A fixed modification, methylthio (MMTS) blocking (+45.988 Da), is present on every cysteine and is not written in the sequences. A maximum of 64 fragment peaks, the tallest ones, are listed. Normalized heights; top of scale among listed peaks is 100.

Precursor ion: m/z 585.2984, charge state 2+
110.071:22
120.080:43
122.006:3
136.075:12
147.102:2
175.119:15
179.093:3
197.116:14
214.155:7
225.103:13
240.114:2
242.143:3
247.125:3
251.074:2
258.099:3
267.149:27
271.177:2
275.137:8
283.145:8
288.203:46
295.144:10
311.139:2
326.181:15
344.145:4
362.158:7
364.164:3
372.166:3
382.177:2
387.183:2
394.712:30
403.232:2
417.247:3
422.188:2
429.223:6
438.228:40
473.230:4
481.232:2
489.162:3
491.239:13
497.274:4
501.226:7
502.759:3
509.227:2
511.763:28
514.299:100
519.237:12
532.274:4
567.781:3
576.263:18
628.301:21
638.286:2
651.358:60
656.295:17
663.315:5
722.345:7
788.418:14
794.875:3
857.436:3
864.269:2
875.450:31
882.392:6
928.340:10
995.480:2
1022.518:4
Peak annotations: 175.119 [y1 +R], 288.203 [y2 +L], 417.247 [y3 +E], 514.299 [y4 +P], 651.358 [y5 +H], 326.181 [y5++], 788.418 [y6 +H], 394.712 [y6++], 875.450 [y7 +S], 438.228 [y7++], 1022.518 [y8 +F], 511.763 [y8++], 295.144 [b2 +FF], 382.177 [b3 +S], 519.237 [b4 +H], 656.295 [b5 +H], 882.392 [b7 +PE], 995.480 [b8 +L], 271.177 [y2-NH3], 497.274 [y4-NH3], 857.436 [y7-H2O], 429.223 [y7-H2O++], 502.759 [y8-H2O++], 364.164 [b3-H2O], 501.226 [b4-H2O], 638.286 [b5-H2O], 267.149 [a2], 491.239 [a4], 628.301 [a5], 344.145 [int. SHH-H2O], 362.158 [int. SHH], 372.166 [int. FSH], 509.227 [int. FSHH], 110.071 [imm(H)], 120.080 [imm(F)]
Best match: FFSHHPELR
P(correct): 99%
Modifications: none; Elemental formula: C55H76N16O13; Monoisotopic mass: 1168.5778 Da; Precursor mass error: +3.8 ppm; Matched intensity: 80%; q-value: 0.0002; Observed mass: 1168.582 Da; Cleavage: one end was not made by the enzyme; Stretches of unproven order: none

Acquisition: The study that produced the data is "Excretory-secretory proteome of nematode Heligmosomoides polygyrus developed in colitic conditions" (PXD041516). The biological material was derived from Heligmosomoides polygyrus bakeri. Conditions of this sample: material: excretory-secretory products; time: L4 stage (6 days post infection). Digested with trypsin. Which instrument? LTQ Orbitrap Elite.